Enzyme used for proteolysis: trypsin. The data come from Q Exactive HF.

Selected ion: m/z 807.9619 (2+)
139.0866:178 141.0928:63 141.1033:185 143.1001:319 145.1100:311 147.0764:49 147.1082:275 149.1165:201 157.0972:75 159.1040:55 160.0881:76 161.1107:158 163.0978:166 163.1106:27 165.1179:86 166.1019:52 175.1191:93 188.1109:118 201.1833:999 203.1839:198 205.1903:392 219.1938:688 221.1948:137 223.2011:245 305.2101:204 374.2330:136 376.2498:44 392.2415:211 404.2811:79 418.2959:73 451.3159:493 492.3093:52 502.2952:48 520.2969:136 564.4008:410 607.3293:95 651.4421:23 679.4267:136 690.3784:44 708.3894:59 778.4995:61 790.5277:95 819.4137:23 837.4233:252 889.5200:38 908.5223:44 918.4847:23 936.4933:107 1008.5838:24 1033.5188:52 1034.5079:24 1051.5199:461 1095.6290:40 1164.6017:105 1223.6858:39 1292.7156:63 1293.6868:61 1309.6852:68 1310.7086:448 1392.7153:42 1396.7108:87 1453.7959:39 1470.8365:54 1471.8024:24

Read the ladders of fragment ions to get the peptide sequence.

The precursor has m/z 807.9619 and charge 2+, which gives a neutral mass of 1613.909 Da.

With water plus a proton (19.018) as the starting point, the y ladder from the C-terminus reads:
y1 451.3159: +432.2981 = K(+304.21)
y2 564.4008: +113.0849 = L/I
y3 679.4267: +115.0259 = D
y4 778.4995: +99.0728 = V
y6 1008.5838: +230.0843 = a gap (could be E + T, in either order)
y7 1095.6290: +87.0452 = S
y8 1223.6858: +128.0568 = Q
Delta mass, final y ion to intact peptide (MH+): 391.23 = S with the terminal +304.21

b series read N-terminus first; origin at a proton (1.007):
b1 392.2415: +391.2342 = S with the terminal +304.21
b2 520.2969: +128.0554 = Q
b3 607.3293: +87.0324 = S
b4 708.3894: +101.0601 = T
b5 837.4233: +129.0339 = E
b6 936.4933: +99.0700 = V
b7 1051.5199: +115.0266 = D
b8 1164.6017: +113.0818 = L/I
Spacing between the final b ion and MH+ minus water: 432.30 = K(+304.21)

The matching peptide is (+304.21)-SQSTEVDIK(+304.21); 1613.909 Da is its calculated mass. The steps do not tell L from I, so the letters chosen there are not shown by the ladders.

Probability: 99%
Ion assignments:
m/z 305.2101: whole tag
m/z 392.2415: b1
m/z 451.3159: y1
m/z 492.3093: a2
m/z 502.2952: b2-H2O
m/z 520.2969: b2
m/z 564.4008: y2
m/z 607.3293: b3
m/z 679.4267: y3
m/z 690.3784: b4-H2O
m/z 708.3894: b4
m/z 778.4995: y4
m/z 819.4137: b5-H2O
m/z 837.4233: b5
m/z 889.5200: y5-H2O
m/z 918.4847: b6-H2O
m/z 936.4933: b6
m/z 1008.5838: y6
m/z 1033.5188: b7-H2O
m/z 1051.5199: b7
m/z 1095.6290: y7
m/z 1164.6017: b8
m/z 1223.6858: y8